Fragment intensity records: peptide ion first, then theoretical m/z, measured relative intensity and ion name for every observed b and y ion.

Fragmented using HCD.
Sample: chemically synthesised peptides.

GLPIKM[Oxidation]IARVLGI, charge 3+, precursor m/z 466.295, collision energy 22
1) (132.102,2) y1
2) (171.113,10) b2
3) (189.123,3) y2
4) (508.818,4) y9^2
5) (548.339,11) b10^2
6) (557.377,2) y5
7) (565.360,2) y10^2
8) (604.881,4) b11^2
9) (613.886,100) y11^2
10) (628.414,1) y6
11) (633.392,6) b12^2

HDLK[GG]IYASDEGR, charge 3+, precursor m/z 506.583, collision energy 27
1) (175.119,2) y1
2) (181.095,1) y3^2
3) (232.140,9) y2
4) (253.093,11) b2
5) (282.125,2) y5^2
6) (304.661,13) b4^2
7) (317.643,2) y6^2
8) (361.183,21) y3
9) (366.177,7) b3
10) (399.175,7) y7^2
11) (442.735,14) b6^2
12) (476.210,19) y4
13) (478.253,11) b7^2
14) (521.769,1) b8^2
15) (563.242,92) y5
16) (576.786,1) y9^2
17) (608.315,28) b4
18) (633.328,1) y10^2
19) (634.279,100) y6
20) (721.399,26) b5
21) (797.342,55) y7
22) (884.462,3) b6
23) (910.427,6) y8
24) (955.500,2) b7

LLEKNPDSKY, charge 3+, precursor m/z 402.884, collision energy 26
1) (182.081,11) y1
2) (227.175,18) b2
3) (305.148,22) y5^2
4) (310.176,4) y2
5) (356.218,2) b3
6) (362.169,1) y6^2
7) (397.208,28) y3
8) (426.217,20) y7^2
9) (484.313,2) b4
10) (490.738,86) y8^2
11) (512.235,6) y4
12) (547.280,100) y9^2
13) (598.356,7) b5
14) (609.288,34) y5
15) (723.331,24) y6
16) (851.426,9) y7
17) (980.468,2) y8

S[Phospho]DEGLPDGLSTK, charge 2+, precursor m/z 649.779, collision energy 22
1) (147.113,3) y1
2) (248.160,2) y2
3) (283.033,3) b2
4) (335.193,6) y3
5) (359.193,2) y7^2
6) (412.075,6) b3
7) (469.097,10) b4
8) (505.298,3) y5
9) (582.181,7) b5
10) (620.325,1) y6
11) (717.378,100) y7
12) (830.462,5) y8
13) (887.483,19) y9
14) (1016.526,2) y10

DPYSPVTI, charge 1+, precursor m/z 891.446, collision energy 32
1) (132.102,2) y1
2) (213.087,48) b2
3) (233.150,86) y2
4) (332.218,9) y3
5) (376.150,78) b3
6) (429.271,100) y4
7) (463.182,84) b4
8) (516.303,22) y5
9) (560.235,15) b5
10) (659.304,12) b6
11) (760.351,9) b7

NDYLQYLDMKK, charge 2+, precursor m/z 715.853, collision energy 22
1) (147.113,20) y1
2) (230.077,49) b2
3) (275.208,14) y2
4) (393.140,100) b3
5) (406.248,33) y3
6) (506.225,38) b4
7) (521.275,34) y4
8) (601.318,98) y9^2
9) (634.283,12) b5
10) (658.831,23) y10^2
11) (797.423,53) y6
12) (910.430,12) b7
13) (925.481,82) y7
14) (1025.457,16) b8
15) (1038.565,75) y8
16) (1156.498,4) b9
17) (1201.629,25) y9
18) (1284.593,4) b10

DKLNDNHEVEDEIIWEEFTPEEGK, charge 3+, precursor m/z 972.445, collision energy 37
1) (147.113,8) y1
2) (204.134,12) y2
3) (244.129,14) b2
4) (333.177,18) y3
5) (462.219,5) y4
6) (483.717,10) b8^2
7) (533.252,8) b9^2
8) (559.272,100) y5
9) (597.773,9) b10^2
10) (655.286,31) b11^2
11) (660.320,25) y6
12) (719.808,33) b12^2
13) (776.350,9) b13^2
14) (807.388,9) y7
15) (837.385,6) b7
16) (936.431,10) y8
17) (966.428,8) b8
18) (990.453,5) b16^2
19) (1065.496,20) b9
20) (1194.539,5) b10
21) (1251.553,13) y10
22) (1309.566,9) b11
23) (1438.608,11) b12
24) (1551.692,6) b13

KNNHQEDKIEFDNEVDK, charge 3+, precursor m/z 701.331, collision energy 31
1) (147.113,28) y1
2) (262.140,34) y2
3) (357.188,14) b3
4) (361.208,10) y3
5) (433.691,9) b7^2
6) (494.247,11) b4
7) (497.739,44) b8^2
8) (554.281,39) b9^2
9) (604.294,22) y5
10) (618.809,46) y10^2
11) (622.306,12) b5
12) (676.322,17) y11^2
13) (692.336,27) b11^2
14) (719.321,25) y6
15) (749.850,14) b12^2
16) (751.348,21) b6
17) (804.873,9) y13^2
18) (806.871,9) b13^2
19) (866.389,82) y7
20) (871.392,26) b14^2
21) (873.402,47) y14^2
22) (920.927,13) b15^2
23) (930.424,11) y15^2
24) (978.440,18) b16^2
25) (994.470,33) b8
26) (995.432,100) y8
27) (1108.516,30) y9